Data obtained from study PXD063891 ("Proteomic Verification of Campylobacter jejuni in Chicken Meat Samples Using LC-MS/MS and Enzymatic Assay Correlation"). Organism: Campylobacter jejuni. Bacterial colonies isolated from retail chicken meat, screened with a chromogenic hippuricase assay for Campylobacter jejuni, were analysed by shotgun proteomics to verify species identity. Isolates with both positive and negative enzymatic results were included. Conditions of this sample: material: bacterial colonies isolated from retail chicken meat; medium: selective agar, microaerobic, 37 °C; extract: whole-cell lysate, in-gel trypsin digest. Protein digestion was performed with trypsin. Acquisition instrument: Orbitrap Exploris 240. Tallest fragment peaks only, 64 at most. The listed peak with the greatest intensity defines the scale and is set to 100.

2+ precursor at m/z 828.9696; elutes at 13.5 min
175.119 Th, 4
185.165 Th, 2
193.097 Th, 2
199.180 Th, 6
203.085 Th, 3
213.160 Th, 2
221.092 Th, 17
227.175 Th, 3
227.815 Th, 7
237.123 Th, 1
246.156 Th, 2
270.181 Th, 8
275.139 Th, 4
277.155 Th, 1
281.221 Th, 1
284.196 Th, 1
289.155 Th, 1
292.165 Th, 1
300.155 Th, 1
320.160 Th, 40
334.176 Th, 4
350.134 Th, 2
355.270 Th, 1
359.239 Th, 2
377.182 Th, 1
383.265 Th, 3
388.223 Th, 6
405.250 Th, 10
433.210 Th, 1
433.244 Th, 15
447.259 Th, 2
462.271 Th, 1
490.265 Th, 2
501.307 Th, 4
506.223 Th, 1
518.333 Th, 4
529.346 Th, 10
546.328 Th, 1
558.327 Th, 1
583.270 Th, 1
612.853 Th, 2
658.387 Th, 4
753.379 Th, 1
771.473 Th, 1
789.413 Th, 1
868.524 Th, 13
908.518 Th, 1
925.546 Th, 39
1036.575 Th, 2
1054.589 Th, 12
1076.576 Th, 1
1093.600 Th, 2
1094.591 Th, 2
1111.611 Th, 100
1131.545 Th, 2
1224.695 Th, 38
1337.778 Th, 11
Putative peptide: YGVLIGEGPLEGLLAR - 99%
Formula: C76H125N19O22
Mass error: -0.0 ppm
Backbone bonds with an ion: 13 of 15
Observed mass: 1655.925 Da
Peak identities: 175.119 is y1 | 246.156 is y2 | 359.239 is y3 | 529.346 is y5 | 658.387 is y6 | 771.473 is y7 | 868.524 is y8 | 925.546 is y9 | 1054.589 is y10 | 1111.611 is y11 | 1224.695 is y12 | 612.853 is y12++ | 1337.778 is y13 | 221.092 is b2 | 320.160 is b3 | 433.244 is b4 | 546.328 is b5 | 789.413 is b8 | 908.518 is y9-NH3 | 1036.575 is y10-H2O | 1093.600 is y11-H2O | 1094.591 is y11-NH3 | 193.097 is a2 | 292.165 is a3 | 405.250 is a4 | 518.333 is a5 | 185.165 is internal-VL-CO | 199.180 is internal-LI-CO | 213.160 is internal-VL | 227.175 is internal-LI | 270.181 is internal-GVL | 284.196 is internal-LIG | 300.155 is internal-IGE | 383.265 is internal-GVLI